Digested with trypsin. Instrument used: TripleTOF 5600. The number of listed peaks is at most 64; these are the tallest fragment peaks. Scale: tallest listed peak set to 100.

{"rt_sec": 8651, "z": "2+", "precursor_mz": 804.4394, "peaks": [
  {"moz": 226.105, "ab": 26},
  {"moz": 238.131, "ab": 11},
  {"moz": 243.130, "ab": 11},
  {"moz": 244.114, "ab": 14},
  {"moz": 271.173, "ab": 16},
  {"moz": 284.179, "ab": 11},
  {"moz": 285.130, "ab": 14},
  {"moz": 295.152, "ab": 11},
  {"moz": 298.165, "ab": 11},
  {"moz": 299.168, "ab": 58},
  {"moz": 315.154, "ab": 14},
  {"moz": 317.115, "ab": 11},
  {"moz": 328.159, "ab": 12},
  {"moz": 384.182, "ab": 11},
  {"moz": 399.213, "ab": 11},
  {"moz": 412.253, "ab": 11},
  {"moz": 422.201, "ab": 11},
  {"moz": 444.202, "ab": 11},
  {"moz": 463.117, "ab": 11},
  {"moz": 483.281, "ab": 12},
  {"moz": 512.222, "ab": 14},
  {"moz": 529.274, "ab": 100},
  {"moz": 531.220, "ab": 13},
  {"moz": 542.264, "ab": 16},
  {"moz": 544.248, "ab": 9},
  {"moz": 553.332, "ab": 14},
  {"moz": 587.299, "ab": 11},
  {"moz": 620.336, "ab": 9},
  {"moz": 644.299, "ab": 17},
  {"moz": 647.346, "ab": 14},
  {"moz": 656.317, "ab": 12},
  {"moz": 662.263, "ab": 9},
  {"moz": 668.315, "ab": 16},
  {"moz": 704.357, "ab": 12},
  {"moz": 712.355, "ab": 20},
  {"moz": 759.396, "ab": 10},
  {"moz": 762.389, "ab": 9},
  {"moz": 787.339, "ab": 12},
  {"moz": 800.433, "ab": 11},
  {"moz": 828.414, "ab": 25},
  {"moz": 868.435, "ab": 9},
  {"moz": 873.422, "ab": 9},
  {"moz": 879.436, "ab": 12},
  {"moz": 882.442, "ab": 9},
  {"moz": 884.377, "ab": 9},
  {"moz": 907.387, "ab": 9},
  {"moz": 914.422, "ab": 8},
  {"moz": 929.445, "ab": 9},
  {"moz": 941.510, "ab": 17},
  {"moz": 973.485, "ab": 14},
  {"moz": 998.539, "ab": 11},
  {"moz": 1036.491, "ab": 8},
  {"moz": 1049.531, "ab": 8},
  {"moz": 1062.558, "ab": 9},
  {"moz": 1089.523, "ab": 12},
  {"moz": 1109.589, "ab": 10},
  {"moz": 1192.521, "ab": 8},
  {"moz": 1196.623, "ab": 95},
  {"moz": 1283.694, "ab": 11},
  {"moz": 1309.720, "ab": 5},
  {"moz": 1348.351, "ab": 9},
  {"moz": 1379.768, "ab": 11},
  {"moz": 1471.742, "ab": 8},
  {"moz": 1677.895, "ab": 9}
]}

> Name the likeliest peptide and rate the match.
GLQLPTGLALDPQER [0.99]

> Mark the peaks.
529.27	y4
1196.62	y11
299.17	b3
828.41	y7
941.51	y8
644.30	y5
271.17	a3
553.33	int PTGLAL
412.25	b4
998.54	y9
1309.72	y12

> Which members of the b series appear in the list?
b3 and b4.

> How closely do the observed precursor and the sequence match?
Theoretical m/z 804.4412; mass error -2.3 ppm.

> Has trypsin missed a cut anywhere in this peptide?
There are none.

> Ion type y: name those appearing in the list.
y4, y5, y7, y8, y9, y11 and y12.